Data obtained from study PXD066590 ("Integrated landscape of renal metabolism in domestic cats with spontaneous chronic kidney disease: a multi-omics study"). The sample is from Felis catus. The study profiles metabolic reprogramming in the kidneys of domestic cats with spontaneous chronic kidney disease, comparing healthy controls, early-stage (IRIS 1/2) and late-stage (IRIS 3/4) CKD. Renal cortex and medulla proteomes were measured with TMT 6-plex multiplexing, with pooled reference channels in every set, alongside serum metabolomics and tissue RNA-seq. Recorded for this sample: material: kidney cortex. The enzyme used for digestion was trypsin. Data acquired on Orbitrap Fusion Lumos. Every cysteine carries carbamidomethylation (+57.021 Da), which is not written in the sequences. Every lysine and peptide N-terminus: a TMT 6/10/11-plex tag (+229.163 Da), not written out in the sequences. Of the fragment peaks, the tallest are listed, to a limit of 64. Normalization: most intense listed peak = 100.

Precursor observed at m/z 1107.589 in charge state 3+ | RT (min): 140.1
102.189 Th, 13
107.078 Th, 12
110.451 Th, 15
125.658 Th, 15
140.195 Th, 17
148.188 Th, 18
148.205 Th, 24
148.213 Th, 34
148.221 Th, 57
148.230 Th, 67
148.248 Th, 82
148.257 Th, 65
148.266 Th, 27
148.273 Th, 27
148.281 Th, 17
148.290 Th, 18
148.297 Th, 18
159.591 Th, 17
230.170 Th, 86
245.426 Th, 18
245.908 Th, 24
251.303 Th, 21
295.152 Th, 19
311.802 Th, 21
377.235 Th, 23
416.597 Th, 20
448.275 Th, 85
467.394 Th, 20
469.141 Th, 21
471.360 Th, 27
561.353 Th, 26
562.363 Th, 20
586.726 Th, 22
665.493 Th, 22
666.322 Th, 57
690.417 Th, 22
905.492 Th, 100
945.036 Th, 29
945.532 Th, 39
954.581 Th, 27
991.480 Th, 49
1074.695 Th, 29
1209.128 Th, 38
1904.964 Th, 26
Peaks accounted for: 666.322: y5; 991.480: y8; 945.036: y15 2+; 377.235: b1; 448.275: b2; 561.353: b3; 905.492: b6; 230.170: whole tag; 945.532: y15 2+ isotope
Proposed sequence: FAIQTDPNSNDGLVTVAKPIDFETNR
Certainty: 0.90
Other contenders: none in contention
PTMs: only the fixed ones
Elemental formula: C141[13C]8H236N36[15N]2O47
Calculated monoisotopic mass: 3319.7454 Da
Intensity explained: 34%
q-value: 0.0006
Protein match: Cadherin-2 (CDH2, A0ABI7WKM7)
Residues: 426-451
Species: Felis catus
Precursor neutral mass: 3319.745 Da